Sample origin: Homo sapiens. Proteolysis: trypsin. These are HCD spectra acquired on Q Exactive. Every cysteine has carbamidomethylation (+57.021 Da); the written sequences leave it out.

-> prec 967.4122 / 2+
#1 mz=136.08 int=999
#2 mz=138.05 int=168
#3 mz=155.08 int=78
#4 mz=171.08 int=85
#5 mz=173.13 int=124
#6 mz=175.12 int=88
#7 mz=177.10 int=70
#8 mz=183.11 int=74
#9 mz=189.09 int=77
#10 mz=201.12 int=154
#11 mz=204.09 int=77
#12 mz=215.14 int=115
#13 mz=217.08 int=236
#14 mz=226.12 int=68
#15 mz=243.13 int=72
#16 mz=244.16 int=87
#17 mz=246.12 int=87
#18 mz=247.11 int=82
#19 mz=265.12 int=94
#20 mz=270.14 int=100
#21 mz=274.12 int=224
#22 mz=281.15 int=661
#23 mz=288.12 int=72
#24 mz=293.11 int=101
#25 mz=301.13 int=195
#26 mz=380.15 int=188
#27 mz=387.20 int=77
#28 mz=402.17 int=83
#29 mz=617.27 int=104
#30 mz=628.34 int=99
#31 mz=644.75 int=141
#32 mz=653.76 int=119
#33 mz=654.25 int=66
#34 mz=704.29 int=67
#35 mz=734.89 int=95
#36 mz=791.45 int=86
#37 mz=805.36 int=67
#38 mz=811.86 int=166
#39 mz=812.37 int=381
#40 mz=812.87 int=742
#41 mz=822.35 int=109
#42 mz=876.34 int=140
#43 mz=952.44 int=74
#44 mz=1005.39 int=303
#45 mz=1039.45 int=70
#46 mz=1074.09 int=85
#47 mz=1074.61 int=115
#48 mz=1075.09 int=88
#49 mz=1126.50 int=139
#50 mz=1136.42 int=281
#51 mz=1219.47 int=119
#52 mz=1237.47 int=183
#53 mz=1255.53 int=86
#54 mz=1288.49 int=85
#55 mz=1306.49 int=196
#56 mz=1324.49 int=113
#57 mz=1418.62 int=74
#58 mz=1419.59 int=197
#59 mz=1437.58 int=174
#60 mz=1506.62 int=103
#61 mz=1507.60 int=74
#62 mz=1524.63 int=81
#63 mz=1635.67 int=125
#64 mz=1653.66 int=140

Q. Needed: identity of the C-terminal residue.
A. Valine, written V.

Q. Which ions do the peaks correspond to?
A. 281.15 -> y2; 301.13 -> b2; 402.17 -> b3; 617.27 -> b5; 704.29 -> b6; 876.34 -> b8; 1005.39 -> b9; 1136.42 -> b10; 1237.47 -> b11; 1324.49 -> b12; 1437.58 -> b13; 1524.63 -> b14; 1653.66 -> b15; 1219.47 -> b11-H2O; 1306.49 -> b12-H2O; 653.76 -> b12-H2O 2+; 654.25 -> b12-NH3 2+; 1419.59 -> b13-H2O; 1506.62 -> b14-H2O; 1507.60 -> b14-NH3; 1635.67 -> b15-H2O; 171.08 -> internal TS-H2O; 173.13 -> internal SL-CO; 183.11 -> internal SL-H2O; 189.09 -> internal TS; 201.12 -> internal SL; 217.08 -> internal SE; 265.12 -> internal EY-CO; 293.11 -> internal EY; 380.15 -> internal SEY; 136.08 -> immonium Y

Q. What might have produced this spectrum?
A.
  YHTSQSGDEMTSLSEYV	99%